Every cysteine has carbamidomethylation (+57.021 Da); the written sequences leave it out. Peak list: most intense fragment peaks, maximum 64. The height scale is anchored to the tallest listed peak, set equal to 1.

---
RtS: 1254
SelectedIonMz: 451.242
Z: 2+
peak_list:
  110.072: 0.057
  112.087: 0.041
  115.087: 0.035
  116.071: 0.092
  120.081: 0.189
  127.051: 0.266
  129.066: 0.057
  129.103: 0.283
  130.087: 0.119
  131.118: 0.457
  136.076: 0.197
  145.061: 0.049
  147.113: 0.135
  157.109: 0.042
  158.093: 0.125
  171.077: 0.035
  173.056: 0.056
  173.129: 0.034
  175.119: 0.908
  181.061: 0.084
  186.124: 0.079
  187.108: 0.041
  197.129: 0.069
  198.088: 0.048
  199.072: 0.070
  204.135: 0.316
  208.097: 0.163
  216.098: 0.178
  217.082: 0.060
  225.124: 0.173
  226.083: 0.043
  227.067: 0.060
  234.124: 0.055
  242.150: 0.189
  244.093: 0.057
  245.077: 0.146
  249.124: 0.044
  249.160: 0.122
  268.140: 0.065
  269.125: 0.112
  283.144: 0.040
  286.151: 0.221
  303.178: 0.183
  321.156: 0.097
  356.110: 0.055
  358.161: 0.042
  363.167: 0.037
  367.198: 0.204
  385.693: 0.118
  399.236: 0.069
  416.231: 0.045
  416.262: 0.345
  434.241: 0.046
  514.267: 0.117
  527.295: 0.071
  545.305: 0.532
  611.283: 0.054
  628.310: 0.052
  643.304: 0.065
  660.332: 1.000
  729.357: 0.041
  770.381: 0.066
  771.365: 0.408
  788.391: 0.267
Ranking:
* LQDELQR | confident
Formula: C37H64N12O14
Calculated mass: 900.4665 Da
Intensity explained: 56%
Bond coverage: 6 of 6
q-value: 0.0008
Observed mass: 900.469 Da
Peak assignments:
mz,ion
112.09,R-17 immonium
157.11,y_1-18
158.09,y_1-17
175.12,y_1
216.10,int QD-28
217.08,int DE-28
225.12,b_2-17
227.07,int DE-18
242.15,b_2
244.09,int QD
245.08,int DE
286.15,y_2-17
303.18,y_2
358.16,int DEL
385.69,y_6-18(2+)
399.24,y_3-17
416.26,y_3
527.30,y_4-18
545.31,y_4
643.30,y_5-17
660.33,y_5
770.38,y_6-18
771.37,y_6-17
788.39,y_6

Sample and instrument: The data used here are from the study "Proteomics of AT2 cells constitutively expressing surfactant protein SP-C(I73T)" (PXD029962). Source organism: Mus musculus. Experimental condition: strain: C57BL/6J; material: isolated lung alveolar type 2 cells; genotype: Sftpc I73T knock-in (I73T/CreERT). The proteins had been digested by trypsin. Spectra from Q Exactive HF, fragmentation method HCD.